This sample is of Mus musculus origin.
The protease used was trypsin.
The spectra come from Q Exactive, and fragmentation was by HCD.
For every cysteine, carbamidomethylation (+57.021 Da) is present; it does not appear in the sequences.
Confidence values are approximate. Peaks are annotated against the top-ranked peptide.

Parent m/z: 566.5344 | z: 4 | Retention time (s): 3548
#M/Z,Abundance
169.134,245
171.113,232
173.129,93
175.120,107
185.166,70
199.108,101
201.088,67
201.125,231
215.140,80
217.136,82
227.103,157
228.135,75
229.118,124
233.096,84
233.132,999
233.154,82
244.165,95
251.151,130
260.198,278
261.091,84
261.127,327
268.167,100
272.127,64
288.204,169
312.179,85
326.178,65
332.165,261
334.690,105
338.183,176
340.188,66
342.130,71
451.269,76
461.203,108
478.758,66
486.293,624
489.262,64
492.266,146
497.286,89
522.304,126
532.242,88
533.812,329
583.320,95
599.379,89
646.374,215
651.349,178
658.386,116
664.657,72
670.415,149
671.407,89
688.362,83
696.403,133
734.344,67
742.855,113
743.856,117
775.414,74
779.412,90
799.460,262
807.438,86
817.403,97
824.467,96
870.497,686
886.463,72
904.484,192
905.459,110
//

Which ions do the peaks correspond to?
- 260.20: y2 +IK
- 583.32: y5 +ADH
- 696.40: y6 +L
- 824.47: y7 +Q
- 742.86: y13 2+
- 201.13: b2 +SI
- 338.18: b3 +H
- 451.27: b4 +L
- 522.30: b5 +A
- 651.35: b6 +E
- 326.18: b6 2+
- 779.41: b7 +Q
- 340.19: y6-NH3 2+
- 807.44: y7-NH3
- 734.34: y13-NH3 2+
- 173.13: a2

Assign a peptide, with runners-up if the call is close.
SIHLAEQPEDSTMQLADHIK (prob. 0.99)

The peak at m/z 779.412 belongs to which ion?
The annotation at m/z 779.412 is b7, which stands for the first 7 residues (SIHLAEQ), charge 1+.

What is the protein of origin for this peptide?
Dynactin subunit 1 (Dctn1, O08788), residues 732 to 751.

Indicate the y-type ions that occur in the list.
y2, y5, y6, y7 and y13.